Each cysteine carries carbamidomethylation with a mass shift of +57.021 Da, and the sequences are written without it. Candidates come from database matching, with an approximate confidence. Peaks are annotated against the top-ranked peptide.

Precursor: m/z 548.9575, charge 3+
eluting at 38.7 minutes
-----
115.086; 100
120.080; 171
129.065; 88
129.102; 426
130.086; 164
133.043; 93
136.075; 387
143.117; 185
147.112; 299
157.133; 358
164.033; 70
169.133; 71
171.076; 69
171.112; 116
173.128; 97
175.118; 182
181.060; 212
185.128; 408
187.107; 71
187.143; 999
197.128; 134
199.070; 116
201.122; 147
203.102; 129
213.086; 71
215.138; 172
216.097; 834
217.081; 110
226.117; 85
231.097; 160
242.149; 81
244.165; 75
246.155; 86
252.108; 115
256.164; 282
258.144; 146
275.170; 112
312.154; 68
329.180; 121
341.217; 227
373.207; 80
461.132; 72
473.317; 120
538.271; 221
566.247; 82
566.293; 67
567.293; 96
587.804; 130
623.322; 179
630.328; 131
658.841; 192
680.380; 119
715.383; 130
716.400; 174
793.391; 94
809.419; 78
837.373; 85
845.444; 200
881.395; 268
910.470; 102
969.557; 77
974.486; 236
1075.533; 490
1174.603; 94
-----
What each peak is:
m/z 129.102: y(1)-H2O
m/z 130.086: y(1)-NH3
m/z 147.112: y(1)
m/z 199.070: b(2)-NH3
m/z 216.097: b(2)
m/z 242.149: int(AAV)
m/z 256.164: int(LAA)
m/z 312.154: b(3)-NH3
m/z 329.180: b(3)
m/z 473.317: y(4)
m/z 538.271: y(9)^2
m/z 587.804: y(10)^2
m/z 623.322: y(11)^2
m/z 658.841: y(12)^2
m/z 715.383: y(13)^2
m/z 716.400: y(6)
m/z 845.444: y(7)
m/z 974.486: y(8)
m/z 1075.533: y(9)
m/z 1174.603: y(10)
Peptide: SQLAAVTEENEGLRK - very high
Mass error: +1.7 ppm; Matched intensity: 40%; Cleavages seen: 10 of 14; Protein: Golgin A3 (GOLGA3, A0A671TGZ9); Location: 982-996; Taxon: Sparus aurata; Measured neutral mass: 1643.851 Da; Order taken from the database: S1-Q2, N10-E11, G12-R14

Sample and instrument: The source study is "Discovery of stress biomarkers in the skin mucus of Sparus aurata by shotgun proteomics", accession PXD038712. Material from Sparus aurata was analysed. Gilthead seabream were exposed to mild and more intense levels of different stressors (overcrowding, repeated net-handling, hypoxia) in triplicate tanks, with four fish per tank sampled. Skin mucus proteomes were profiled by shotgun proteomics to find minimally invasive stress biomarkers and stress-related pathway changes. Sample details: material: skin mucus; treatment: hypoxia. Digest: trypsin. Spectrometer: Q Exactive.